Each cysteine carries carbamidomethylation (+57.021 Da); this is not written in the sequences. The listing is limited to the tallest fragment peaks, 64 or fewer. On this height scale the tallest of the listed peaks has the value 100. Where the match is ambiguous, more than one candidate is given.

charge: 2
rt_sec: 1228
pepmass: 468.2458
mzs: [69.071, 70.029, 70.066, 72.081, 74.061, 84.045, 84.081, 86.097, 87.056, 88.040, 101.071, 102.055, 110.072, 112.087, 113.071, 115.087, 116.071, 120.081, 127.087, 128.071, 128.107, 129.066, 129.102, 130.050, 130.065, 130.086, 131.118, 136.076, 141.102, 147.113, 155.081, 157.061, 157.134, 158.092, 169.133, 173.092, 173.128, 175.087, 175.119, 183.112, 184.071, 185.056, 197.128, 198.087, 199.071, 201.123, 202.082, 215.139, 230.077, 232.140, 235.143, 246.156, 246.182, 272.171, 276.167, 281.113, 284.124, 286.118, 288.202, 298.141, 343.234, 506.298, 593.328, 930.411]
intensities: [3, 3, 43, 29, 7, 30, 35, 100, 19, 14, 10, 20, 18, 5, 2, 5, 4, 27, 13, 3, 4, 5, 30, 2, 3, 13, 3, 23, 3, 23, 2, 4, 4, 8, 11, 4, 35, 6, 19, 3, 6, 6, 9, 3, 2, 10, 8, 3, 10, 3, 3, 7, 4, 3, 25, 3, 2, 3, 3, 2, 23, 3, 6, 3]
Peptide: NDISYPVK 99%
Modified residues: none; Mass error: +1.1 ppm; Intensity explained: 61%; Bond coverage: 6 of 7; Residues the ladder does not order: N1-D2
Peak annotations: 70.066 is P immonium, 72.081 is V immonium, 84.081 is K-NH3 immonium, 86.097 is L/I immonium, 87.056 is a1, 88.040 is D immonium, 129.102 is y1-H2O, 130.086 is y1-NH3, 136.076 is Y immonium, 147.113 is y1, 169.133 is internal PV-CO, 173.128 is internal IS-CO, 183.112 is internal IS-H2O, 197.128 is internal PV, 201.123 is internal IS, 202.082 is a2, 230.077 is b2, 246.182 is y2, 343.234 is y3, 506.298 is y4, 593.328 is y5

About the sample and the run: The peptides result from digestion with trypsin. Fragmentation by HCD.